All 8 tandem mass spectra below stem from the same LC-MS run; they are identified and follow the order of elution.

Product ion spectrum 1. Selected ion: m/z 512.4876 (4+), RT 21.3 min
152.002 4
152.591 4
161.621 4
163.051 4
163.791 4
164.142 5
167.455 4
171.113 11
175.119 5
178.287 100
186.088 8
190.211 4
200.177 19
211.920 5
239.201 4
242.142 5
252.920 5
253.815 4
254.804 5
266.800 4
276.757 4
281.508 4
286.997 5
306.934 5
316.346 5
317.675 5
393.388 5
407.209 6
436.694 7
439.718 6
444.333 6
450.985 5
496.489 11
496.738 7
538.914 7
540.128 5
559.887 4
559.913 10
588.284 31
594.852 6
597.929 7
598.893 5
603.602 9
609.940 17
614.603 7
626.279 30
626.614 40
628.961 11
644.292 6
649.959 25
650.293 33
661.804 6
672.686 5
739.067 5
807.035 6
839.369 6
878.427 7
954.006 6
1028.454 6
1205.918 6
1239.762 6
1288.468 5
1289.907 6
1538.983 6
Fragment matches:
175.12: y1 +R
878.43: y7
439.72: y7²⁺
588.28: y10²⁺ +PAE
661.80: y11²⁺ +M[Oxidation]
839.37: y14²⁺ +HSM
559.91: y14³⁺
626.28: y16³⁺ +AQ
649.96: y17³⁺ +A
171.11: b2 +VA
436.69: b8²⁺
496.49: p-CH4SO⁴⁺
496.74: p-CH4SO⁴⁺ iso1
626.61: y16³⁺ iso1
650.29: y17³⁺ iso1
Putative peptide: VAAQHSMM[Oxidation]PAETESEKER (prob. 85%); or VAAQHSM[Oxidation]MPAETESEKER (prob. 5%)
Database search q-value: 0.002

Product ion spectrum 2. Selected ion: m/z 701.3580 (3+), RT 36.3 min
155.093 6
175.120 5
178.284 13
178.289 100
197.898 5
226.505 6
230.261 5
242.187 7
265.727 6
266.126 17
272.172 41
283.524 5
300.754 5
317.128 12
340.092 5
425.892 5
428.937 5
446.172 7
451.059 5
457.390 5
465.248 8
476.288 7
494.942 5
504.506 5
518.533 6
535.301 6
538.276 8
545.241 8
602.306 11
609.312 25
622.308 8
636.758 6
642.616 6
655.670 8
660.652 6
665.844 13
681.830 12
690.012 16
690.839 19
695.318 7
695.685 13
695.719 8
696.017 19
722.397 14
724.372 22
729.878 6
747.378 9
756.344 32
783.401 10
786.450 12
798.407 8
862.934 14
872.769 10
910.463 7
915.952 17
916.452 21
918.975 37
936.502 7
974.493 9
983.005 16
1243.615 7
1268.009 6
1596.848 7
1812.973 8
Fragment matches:
175.12: y1 +R
272.17: y2 +P
538.28: y4 +HE
609.31: y5 +A
722.40: y6 +I
918.98: y15²⁺
983.01: y16²⁺ +Q
655.67: y16³⁺
266.13: b2 +HQ
1243.62: b10
622.31: b10²⁺
690.84: b11²⁺ +H
747.38: b12²⁺ +I
915.95: b15²⁺ +AHE
910.46: y15-NH3²⁺
974.49: y16-NH3²⁺
681.83: b11-H2O²⁺
695.69: p-NH3³⁺
696.02: p-NH3³⁺ iso1
916.45: b15²⁺ iso1
Putative peptide: HQLEHILNEEHIAHEPR (prob. 99%)
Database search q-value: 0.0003

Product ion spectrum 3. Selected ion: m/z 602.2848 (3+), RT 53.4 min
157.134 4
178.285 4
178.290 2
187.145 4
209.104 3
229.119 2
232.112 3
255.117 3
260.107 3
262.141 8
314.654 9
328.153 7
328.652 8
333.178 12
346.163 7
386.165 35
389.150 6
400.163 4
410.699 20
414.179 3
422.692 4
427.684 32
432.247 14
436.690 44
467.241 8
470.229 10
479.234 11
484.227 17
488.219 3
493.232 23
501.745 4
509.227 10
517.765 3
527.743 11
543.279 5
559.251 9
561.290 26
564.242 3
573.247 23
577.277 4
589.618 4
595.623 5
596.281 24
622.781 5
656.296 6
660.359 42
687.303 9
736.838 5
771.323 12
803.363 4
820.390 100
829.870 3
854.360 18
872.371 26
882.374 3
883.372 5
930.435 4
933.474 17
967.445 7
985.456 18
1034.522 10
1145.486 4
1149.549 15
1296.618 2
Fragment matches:
262.14: y2 +DK
333.18: y3 +A
432.25: y4 +V
561.29: y5 +E
660.36: y6 +V
820.39: y7 +C[Carbamidomethyl]
410.70: y7²⁺
933.47: y8 +L
467.24: y8²⁺
1034.52: y9 +T
517.77: y9²⁺
1149.55: y10 +D
1296.62: y11 +F
209.10: b2 +HA
346.16: b3 +H
509.23: b4 +Y
255.12: b4²⁺
656.30: b5 +F
328.65: b5²⁺
771.32: b6 +D
386.17: b6²⁺
872.37: b7 +T
436.69: b7²⁺
985.46: b8 +L
493.23: b8²⁺
1145.49: b9 +C[Carbamidomethyl]
573.25: b9²⁺
622.78: b10²⁺ +V
687.30: b11²⁺ +E
736.84: b12²⁺ +V
829.87: b14²⁺ +AD
543.28: y5-H2O
803.36: y7-NH3
328.15: b3-H2O
854.36: b7-H2O
427.68: b7-H2O²⁺
967.45: b8-H2O
484.23: b8-H2O²⁺
564.24: b9-H2O²⁺
596.28: p-H2O³⁺
229.12: int(VE)
232.11: int(C[Carbamidomethyl]V-CO)
260.11: int(C[Carbamidomethyl]V)
389.15: int(C[Carbamidomethyl]VE)
488.22: int(C[Carbamidomethyl]VEV)
Putative peptide: HAHYFDTLC[Carbamidomethyl]VEVADK (prob. 99%)
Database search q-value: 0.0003

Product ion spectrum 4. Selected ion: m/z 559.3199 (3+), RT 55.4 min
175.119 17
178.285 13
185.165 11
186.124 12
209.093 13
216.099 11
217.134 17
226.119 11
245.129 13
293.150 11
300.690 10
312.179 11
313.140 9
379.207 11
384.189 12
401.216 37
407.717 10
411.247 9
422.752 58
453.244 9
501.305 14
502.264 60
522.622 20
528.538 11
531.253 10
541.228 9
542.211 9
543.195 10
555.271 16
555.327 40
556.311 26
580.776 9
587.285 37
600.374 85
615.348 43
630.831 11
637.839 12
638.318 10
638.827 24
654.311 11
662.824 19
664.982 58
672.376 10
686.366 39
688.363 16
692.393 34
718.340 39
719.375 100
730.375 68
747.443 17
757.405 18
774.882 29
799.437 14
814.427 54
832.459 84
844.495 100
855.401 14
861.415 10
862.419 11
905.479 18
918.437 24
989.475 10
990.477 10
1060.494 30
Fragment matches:
600.37: y5
300.69: y5²⁺
747.44: y6 +F
844.50: y7 +P
422.75: y7²⁺
186.12: b2 +KG
556.31: b5 +QIE
719.38: b6 +Y
832.46: b7 +I
Putative peptide: KGQIEYIPFPDKLK (prob. 90%)
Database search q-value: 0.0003
Probable second peptide in the scan: RVEAVMAGMDITPER/3 at m/z 558.95, with y1 175.12, y3 401.22, y4 502.26, b5 555.33, y5 615.35, b6 686.37, y6 730.38, b7 757.41, b8 814.43, y7 861.42, y8 918.44, y9 989.48, b10 1060.49

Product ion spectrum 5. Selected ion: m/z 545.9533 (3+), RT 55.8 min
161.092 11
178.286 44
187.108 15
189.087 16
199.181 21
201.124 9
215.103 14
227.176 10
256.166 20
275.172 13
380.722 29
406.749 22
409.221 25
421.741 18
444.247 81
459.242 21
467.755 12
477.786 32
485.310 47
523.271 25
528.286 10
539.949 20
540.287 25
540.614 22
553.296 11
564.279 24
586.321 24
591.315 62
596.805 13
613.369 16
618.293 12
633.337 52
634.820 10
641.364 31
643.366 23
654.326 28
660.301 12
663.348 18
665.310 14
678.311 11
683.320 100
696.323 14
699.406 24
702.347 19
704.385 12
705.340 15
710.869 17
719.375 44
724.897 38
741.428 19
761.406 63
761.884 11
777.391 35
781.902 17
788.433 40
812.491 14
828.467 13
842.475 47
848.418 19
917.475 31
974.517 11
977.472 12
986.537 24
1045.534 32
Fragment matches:
444.25: y4
591.32: y5 +F
719.38: y6 +Q
848.42: y7 +E
705.34: y11²⁺
761.88: y12²⁺ +L
227.18: b2 +LL
641.36: b5 +REE
788.43: b6 +F
917.48: b7 +E
459.24: b7²⁺
1045.53: b8 +Q
523.27: b8²⁺
596.81: b9²⁺ +F
702.35: y6-NH3
977.47: y8-H2O
199.18: a2
613.37: a5
539.95: p-H2O³⁺
540.29: p-H2O³⁺ iso1
Putative peptide: LLREEFEQFPAEK (prob. 99%)
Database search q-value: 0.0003
Probable second peptide in the scan: HPSEIVNVGDEITVK/3 at m/z 546.29, with b5 564.28, b6 663.35, y6 704.39, y7 761.41, b7 777.39, y9 974.52

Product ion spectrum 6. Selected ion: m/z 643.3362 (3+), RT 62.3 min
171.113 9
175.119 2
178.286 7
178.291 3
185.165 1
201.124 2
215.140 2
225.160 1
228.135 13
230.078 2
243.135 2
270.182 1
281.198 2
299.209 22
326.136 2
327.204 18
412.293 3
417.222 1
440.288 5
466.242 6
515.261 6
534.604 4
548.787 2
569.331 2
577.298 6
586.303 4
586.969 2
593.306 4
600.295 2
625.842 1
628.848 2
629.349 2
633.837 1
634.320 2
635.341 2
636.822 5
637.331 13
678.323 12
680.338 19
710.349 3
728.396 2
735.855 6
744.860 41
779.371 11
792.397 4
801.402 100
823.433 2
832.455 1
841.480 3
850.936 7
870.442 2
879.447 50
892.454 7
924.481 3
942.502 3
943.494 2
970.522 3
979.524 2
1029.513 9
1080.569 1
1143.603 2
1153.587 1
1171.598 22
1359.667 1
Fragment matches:
175.12: y1 +R
466.24: y3 +YQ
678.32: y5 +PD
779.37: y6 +T
892.45: y7 +L
1029.51: y8 +H
515.26: y8²⁺
593.31: y10²⁺ +GV
636.82: y11²⁺ +S
1359.67: y12 +S
680.34: y12²⁺
744.86: y13²⁺ +E
801.40: y14²⁺ +I
850.94: y15²⁺ +V
879.45: y16²⁺ +G
171.11: b2 +GL
228.14: b3 +G
327.20: b4 +V
440.29: b5 +I
569.33: b6 +E
625.84: b13²⁺
735.86: y13-H2O²⁺
792.40: y14-H2O²⁺
870.44: y16-H2O²⁺
299.21: a4
412.29: a5
637.33: p-H2O³⁺
215.14: int(LT)
243.14: int(IE)
270.18: int(LGV)
Putative peptide: GLGVIESSGVHLTPDYQR (prob. 99%)
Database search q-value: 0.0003

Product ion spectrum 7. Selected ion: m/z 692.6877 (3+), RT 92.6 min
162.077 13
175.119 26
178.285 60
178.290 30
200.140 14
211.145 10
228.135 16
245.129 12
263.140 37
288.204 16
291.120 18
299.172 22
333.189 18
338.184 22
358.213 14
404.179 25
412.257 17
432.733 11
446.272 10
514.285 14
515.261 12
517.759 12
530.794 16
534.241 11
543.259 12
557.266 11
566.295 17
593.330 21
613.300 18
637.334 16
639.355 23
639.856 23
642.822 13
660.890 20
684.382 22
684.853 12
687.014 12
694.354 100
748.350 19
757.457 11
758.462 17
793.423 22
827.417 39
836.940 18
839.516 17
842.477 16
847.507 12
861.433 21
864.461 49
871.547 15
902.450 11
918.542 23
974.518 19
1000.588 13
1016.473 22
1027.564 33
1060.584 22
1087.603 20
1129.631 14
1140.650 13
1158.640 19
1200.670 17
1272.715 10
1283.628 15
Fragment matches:
175.12: y1 +R
338.18: y2 +Y
566.30: y4 +LD
637.33: y5 +A
694.35: y6 +G
793.42: y7 +V
864.46: y8 +A
432.73: y8²⁺
1060.58: y10 +PV
530.79: y10²⁺
836.94: y15²⁺
404.18: b4
1016.47: b9
1283.63: b12 +PVA
687.01: p-NH3³⁺
228.14: int(AVG)
299.17: int(AVGA)
613.30: int(PWTLD)
Putative peptide: SSQTPWTLDPVAVGALDYR (prob. 99%)
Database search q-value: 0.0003

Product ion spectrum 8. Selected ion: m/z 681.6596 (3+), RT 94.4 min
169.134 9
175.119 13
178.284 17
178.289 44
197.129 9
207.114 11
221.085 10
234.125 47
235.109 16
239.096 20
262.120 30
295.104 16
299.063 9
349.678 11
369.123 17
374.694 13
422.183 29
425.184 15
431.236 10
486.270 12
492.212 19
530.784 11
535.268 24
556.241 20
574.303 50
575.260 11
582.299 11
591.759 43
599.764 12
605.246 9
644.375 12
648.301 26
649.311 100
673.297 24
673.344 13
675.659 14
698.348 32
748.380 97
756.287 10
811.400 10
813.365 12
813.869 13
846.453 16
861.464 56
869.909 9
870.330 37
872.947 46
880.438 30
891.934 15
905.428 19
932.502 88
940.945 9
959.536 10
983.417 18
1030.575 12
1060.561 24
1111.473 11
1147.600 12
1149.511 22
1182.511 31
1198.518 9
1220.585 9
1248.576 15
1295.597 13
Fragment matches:
175.12: y1 +R
422.18: y3 +C[Carbamidomethyl]S
535.27: y4 +L
649.31: y5 +N
748.38: y6 +V
374.69: y6²⁺
861.46: y7 +L
431.24: y7²⁺
932.50: y8 +A
1060.56: y9 +Q
530.78: y9²⁺
262.12: b2 +NF
425.18: b3 +Y
756.29: b6 +DDT
870.33: b7 +N
983.42: b8 +L
1111.47: b9 +Q
1182.51: b10 +A
1295.60: b11 +L
234.13: a2
675.66: p-H2O³⁺
Putative peptide: NFYDDTNLQALVNLC[Carbamidomethyl]SR (prob. 99%)
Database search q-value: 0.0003

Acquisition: Species sampled: Escherichia coli. Sample conditions: fraction: peptide SEC fraction 10. Digested with trypsin. Tandem mass spectra were obtained on Orbitrap Fusion Lumos by means of HCD fragmentation.